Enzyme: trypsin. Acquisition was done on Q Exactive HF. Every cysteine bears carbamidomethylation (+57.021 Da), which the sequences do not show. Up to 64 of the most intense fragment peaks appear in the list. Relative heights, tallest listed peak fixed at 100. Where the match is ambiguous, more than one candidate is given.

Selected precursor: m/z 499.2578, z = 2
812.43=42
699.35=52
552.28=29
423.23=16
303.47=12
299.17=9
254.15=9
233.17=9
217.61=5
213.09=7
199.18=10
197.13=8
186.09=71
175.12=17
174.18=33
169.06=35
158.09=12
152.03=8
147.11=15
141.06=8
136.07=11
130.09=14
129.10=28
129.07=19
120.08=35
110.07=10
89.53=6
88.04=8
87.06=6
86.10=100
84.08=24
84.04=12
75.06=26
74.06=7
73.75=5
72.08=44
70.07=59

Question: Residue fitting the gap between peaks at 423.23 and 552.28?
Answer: The residue mass of glutamate (E) is 129.04, which matches the gap of 129.05.

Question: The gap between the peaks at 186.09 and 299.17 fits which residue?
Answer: They sit 113.08 apart, and that matches leucine or isoleucine (L/I) (residue mass 113.08).

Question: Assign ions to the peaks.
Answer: 175.12 y1+, 423.23 y3+, 552.28 y4+, 699.35 y5+, 812.43 y6+, 186.09 b2+, 299.17 b3+, 169.06 b2-NH3+, 158.09 a2+, 74.06 imm T, 84.04 imm E-H2O, 86.10 imm L/I, 120.08 imm F

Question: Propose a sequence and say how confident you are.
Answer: GQLFETFR
Est. probability: 99%

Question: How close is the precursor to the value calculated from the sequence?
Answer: Using the theoretical m/z of 499.2587, one obtains an error of -1.8 ppm.